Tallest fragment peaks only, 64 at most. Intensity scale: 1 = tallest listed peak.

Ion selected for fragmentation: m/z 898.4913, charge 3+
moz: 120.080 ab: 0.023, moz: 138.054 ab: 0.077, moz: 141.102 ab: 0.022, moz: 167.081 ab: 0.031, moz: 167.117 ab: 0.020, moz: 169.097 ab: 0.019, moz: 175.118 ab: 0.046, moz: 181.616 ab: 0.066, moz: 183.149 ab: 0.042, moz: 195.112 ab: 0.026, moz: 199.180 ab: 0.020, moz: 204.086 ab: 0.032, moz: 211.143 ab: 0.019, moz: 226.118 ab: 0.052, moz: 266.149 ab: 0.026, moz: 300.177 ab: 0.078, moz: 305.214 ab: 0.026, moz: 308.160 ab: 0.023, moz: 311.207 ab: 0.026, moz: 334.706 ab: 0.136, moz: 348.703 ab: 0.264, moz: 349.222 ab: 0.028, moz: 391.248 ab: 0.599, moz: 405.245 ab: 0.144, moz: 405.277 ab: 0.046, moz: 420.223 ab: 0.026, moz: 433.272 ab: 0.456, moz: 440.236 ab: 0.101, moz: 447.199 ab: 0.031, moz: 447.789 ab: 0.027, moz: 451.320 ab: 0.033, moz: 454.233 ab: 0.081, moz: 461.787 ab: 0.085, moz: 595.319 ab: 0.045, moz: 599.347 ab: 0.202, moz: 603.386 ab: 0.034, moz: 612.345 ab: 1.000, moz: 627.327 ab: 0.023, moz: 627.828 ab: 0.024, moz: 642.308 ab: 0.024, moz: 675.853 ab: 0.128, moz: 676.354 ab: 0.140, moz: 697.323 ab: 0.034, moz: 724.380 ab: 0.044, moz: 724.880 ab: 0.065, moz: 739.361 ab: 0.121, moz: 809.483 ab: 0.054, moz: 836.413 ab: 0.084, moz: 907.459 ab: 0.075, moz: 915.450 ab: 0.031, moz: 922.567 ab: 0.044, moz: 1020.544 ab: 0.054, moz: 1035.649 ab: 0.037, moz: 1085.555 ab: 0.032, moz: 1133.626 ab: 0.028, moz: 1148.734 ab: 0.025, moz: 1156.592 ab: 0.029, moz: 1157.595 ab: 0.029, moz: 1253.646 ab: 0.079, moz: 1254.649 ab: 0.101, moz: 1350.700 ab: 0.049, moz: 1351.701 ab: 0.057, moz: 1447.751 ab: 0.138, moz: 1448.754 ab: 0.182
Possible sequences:
1. [+304.2071]-QPS[+79.9663]PLLLLPPPAGLTSDPGPSVR	0.99
Calculated mass: 2692.4526 Da
Precursor error: -0.2 ppm
Share of listed intensity explained: 62%
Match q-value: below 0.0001
From protein: Protein capicua homolog (CIC, Q96RK0)
Location: 778-800
Organism: Homo sapiens
Observed mass: 2692.452 Da
Order not shown by the fragments: P2-S3, P4-L5, G13-L14, T15-D17, P18-V22
Assigned peaks: internal PA-CO = 141.102; internal PP-CO = 167.117; internal PA = 169.097; y1 = 175.118; internal PL-CO = 183.149; internal PP = 195.112; internal PL = 211.143; internal PAG = 226.118; internal PPA = 266.149; tag ion = 305.214; a1 = 405.277; internal PPPAG = 420.223; b1 = 433.272; y6-NH3 = 595.319; b3-H3PO4 = 599.347; y6 = 612.345; y13++ = 627.327; y13++ M+1 = 627.828; y14++ = 675.853; y14++ M+1 = 676.354; b3 = 697.323; y15++ = 724.380; y15++ M+1 = 724.880; b5-H3PO4 = 809.483; b5 = 907.459; y9 = 915.450; b6-H3PO4 = 922.567; b6 = 1020.544; b7-H3PO4 = 1035.649; y11 = 1085.555; b7 = 1133.626; b8-H3PO4 = 1148.734; y12 = 1156.592; y12 M+1 = 1157.595; y13 = 1253.646; y13 M+1 = 1254.649; y14 = 1350.700; y14 M+1 = 1351.701; y15 = 1447.751; y15 M+1 = 1448.754

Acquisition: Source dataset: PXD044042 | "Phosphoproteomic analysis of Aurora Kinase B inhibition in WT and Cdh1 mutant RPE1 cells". Sample: Homo sapiens. Conditions of this sample: strain: RPE1; material: cells; tmt mix: wild type and Cdh1 mutant, barasertib and untreated. Cleaved with trypsin. Acquisition details: instrument Orbitrap Eclipse, fragmentation HCD.